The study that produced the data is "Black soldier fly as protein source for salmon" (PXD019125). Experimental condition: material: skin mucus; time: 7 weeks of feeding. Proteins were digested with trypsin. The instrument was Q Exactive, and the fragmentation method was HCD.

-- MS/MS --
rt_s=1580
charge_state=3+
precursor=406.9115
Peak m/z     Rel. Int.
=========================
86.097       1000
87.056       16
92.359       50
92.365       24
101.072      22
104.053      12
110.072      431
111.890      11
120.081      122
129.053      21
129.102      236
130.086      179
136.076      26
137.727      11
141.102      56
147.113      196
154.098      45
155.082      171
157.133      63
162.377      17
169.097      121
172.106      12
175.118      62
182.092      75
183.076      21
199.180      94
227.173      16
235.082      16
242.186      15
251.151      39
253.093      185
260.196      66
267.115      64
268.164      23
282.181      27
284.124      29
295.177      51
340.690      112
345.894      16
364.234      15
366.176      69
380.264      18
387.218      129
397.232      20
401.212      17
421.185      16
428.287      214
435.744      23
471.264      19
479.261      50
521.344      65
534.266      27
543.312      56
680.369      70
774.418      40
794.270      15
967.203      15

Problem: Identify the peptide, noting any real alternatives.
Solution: QAILLHDPAIK
Confidence: 99%

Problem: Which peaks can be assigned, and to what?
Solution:
* 147.113 = y1+ +K
* 260.196 = y2+ +I
* 428.287 = y4+ +PA
* 543.312 = y5+ +D
* 680.369 = y6+ +H
* 340.690 = y6++
* 397.232 = y7++ +L
* 129.102 = y1-H2O+
* 130.086 = y1-NH3+
* 242.186 = y2-H2O+
* 182.092 = b2-H2O+
* 183.076 = b2-NH3+
* 295.177 = b3-H2O+
* 521.344 = b5-H2O+
* 774.418 = b7-NH3+
* 387.218 = b7-H2O++
* 435.744 = b8-H2O++
* 471.264 = b9-H2O++
* 101.072 = a1+
* 172.106 = a2+
* 141.102 = int(PA-CO)
* 169.097 = int(PA)
* 199.180 = int(IL-CO)
* 227.173 = int(IL)
* 251.151 = int(LH)
* 253.093 = int(HD)
* 282.181 = int(PAI)
* 284.124 = int(DPA)
* 364.234 = int(LLH)
* 366.176 = int(LHD)
* 421.185 = int(HDPA)
* 479.261 = int(LLHD)
* 86.097 = L/I immonium
* 110.072 = H immonium

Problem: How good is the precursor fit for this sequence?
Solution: With a calculated m/z of 406.9117, the error comes to -0.4 ppm.